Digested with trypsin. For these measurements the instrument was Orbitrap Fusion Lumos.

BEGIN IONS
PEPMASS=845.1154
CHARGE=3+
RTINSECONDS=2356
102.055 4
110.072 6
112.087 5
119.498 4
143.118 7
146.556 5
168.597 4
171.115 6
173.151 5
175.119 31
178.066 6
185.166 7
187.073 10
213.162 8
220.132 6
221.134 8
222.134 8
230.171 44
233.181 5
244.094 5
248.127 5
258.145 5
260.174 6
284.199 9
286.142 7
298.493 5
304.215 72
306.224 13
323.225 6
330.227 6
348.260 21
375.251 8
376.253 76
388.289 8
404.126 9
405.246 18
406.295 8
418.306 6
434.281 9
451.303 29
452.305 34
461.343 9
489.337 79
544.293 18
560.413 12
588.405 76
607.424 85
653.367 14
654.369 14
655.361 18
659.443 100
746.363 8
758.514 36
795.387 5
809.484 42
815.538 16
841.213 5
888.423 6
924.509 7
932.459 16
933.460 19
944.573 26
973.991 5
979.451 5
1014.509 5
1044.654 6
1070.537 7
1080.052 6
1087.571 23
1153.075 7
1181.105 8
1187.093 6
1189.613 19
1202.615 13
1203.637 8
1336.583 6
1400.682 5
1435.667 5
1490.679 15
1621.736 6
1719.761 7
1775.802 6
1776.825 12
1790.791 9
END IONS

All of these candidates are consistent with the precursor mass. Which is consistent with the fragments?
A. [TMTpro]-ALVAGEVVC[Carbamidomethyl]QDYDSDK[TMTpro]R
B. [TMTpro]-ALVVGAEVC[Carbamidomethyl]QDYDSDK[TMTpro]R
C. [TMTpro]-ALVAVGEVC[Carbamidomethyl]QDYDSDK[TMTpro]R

Result: C, [TMTpro]-ALVAVGEVC[Carbamidomethyl]QDYDSDK[TMTpro]R. A count of matched b and y ions gives 16 for A, 16 for B and 20 for C.

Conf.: near certain, 99%
Marked peaks: {"659.443": "b4", "607.424": "y2", "489.337": "b2", "376.253": "b1", "588.405": "b3", "304.215": "y2++", "809.484": "y4", "758.514": "b5", "175.119": "y1", "944.573": "b7", "1087.571": "y6", "348.260": "a1", "544.293": "y6++", "405.246": "y4++", "815.538": "b6", "1490.679": "y9", "1202.615": "y7", "560.413": "a3", "187.073": "internal-GE", "284.199": "internal-LVA", "461.343": "a2", "404.126": "internal-C[Carbamidomethyl]QD", "213.162": "internal-LV", "286.142": "internal-VGE", "1070.537": "y6-NH3", "185.166": "internal-LV-CO", "924.509": "y5", "143.118": "internal-VA-CO", "171.115": "internal-VA", "1775.802": "y12", "888.423": "y12++", "112.087": "immonium R-NH3", "795.387": "y10++", "244.094": "internal-QD", "102.055": "immonium E"}